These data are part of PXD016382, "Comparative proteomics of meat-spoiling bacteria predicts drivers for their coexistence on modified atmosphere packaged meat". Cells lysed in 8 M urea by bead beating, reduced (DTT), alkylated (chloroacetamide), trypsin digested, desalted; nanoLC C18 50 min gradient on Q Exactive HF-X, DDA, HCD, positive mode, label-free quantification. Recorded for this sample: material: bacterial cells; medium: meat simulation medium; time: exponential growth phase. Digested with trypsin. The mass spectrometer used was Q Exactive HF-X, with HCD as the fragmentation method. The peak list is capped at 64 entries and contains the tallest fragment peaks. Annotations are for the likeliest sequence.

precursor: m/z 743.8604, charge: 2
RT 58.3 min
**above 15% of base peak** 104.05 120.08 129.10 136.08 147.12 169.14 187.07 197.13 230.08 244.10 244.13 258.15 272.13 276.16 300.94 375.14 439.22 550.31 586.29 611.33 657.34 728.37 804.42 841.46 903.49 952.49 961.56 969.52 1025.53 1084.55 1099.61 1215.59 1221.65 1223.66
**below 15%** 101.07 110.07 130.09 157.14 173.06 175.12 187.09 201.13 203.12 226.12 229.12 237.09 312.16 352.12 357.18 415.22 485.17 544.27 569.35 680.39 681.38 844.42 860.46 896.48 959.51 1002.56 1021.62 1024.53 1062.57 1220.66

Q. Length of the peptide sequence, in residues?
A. It contains 13 residues.

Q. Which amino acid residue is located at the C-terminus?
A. Lysine [K].

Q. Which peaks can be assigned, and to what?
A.
147.12  y1 +K
276.16  y2 +E
439.22  y3 +Y
586.29  y4 +F
657.34  y5 +A
728.37  y6 +A
841.46  y7 +I
969.52  y8 +Q
1084.55  y9 +D
1215.59  y10 +M
173.06  b2 +GD
272.13  b3 +V
129.10  y1-H2O
130.09  y1-NH3
258.15  y2-H2O
952.49  y8-NH3
244.13  a3
244.10  DQ internal
357.18  DQI internal
375.14  MDQ internal
101.07  immonium Q
104.05  immonium M
120.08  immonium F
136.08  immonium Y

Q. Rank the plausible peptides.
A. GDVMDQIAAFYEK
Match probability: 99%

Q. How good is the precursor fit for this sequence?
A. The error is +17.0 ppm relative to the theoretical m/z of 743.8478.

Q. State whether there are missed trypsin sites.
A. None were missed.